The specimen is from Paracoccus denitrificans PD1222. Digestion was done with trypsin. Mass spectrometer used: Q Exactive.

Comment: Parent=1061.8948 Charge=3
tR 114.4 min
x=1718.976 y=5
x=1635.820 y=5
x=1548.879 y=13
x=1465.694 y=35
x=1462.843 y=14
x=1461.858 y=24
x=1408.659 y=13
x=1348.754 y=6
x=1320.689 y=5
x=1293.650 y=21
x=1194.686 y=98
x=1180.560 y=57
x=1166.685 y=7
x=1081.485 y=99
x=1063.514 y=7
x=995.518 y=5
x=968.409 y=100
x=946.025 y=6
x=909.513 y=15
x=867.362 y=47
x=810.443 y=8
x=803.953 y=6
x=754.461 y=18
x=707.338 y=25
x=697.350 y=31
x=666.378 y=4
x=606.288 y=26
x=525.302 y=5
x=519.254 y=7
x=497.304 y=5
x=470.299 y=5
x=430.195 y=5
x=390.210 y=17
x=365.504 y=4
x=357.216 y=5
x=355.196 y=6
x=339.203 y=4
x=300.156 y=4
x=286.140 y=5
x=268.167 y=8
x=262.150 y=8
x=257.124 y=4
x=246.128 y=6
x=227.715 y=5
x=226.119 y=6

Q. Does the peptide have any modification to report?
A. Yes, as follows: carbamidomethylation on C25.

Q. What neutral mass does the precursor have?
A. A neutral mass of 3182.663 Da follows from (m/z − 1.00728) × 3.

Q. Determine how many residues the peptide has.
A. Its length is 31 residues.

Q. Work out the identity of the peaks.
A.
y2	262.150
y3	390.210
y4	519.254
y5	606.288
y6	707.338
y7	867.362
y8	968.409
y9	1081.485
y10	1180.560
y11	1293.650
y12	1408.659
y13	1465.694
y15	1635.820
y19²⁺	995.518
b4	357.216
b5	470.299
b8	754.461
b12	1194.686
b14	1348.754
b15	1461.858
b16	1548.879
b18	1718.976
b20²⁺	946.025
y25-NH3²⁺	1320.689
b3-H2O	268.167
b4-H2O	339.203
b14-NH3²⁺	666.378
a12	1166.685
internal LGD	286.140
internal PGLS	355.196
internal PGLSGL	525.302

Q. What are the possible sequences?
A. LATALGARPETLPGLSGLGDLVLTC[Carbamidomethyl]TSEQSR
Est. probability: 0.99
Other possibilities: nothing close

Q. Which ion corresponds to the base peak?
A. m/z 968.409 is y8: the last 8 residues (TCTSEQSR), charge 1+.

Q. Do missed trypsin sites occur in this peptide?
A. None present.

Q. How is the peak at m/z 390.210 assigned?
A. m/z: 390.210 | Ion: y3 | Description: the last 3 residues (QSR), charge 1+

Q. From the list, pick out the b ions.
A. b4, b5, b8, b12, b14, b15, b16, b18 and b20.